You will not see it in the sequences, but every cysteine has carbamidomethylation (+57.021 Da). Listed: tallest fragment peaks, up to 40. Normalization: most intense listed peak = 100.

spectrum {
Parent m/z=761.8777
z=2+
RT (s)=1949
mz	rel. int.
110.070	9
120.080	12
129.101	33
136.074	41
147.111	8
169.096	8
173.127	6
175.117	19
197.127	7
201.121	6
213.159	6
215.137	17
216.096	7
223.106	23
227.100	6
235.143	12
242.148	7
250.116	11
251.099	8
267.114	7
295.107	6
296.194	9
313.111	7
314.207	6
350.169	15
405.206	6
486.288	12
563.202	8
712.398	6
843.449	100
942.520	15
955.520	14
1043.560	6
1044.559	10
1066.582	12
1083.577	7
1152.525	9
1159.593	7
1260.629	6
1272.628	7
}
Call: SYDNTVPELVTER (99%)
Modifications: none | Formula: C65H103N17O25 | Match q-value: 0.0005 | Order taken from the database: S1-Y2, D3-N4, P7-V10, T11-E12
Peak assignments: 843.45 = y(7) | 136.07 = immonium Y | 223.11 = a(2) | 175.12 = y(1) | 942.52 = y(8) | 296.19 = internal LVT-H2O | 251.10 = b(2) | 563.20 = b(5)-H2O | 1272.63 = y(11) | 197.13 = internal VP | 216.10 = internal NT | 213.16 = internal LV | 1043.56 = y(9) | 227.10 = internal PE | 201.12 = internal TV | 314.21 = internal LVT | 405.21 = y(3) | 173.13 = internal TV-CO

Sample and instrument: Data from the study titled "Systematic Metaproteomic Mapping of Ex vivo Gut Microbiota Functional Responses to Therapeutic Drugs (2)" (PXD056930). Conditions of this sample: organism: human gut metagenome; material: feces (ex vivo cultured gut microbiota). The digestion used trypsin. The peptide ions were fragmented by HCD; the mass spectrometer was Orbitrap Exploris 480.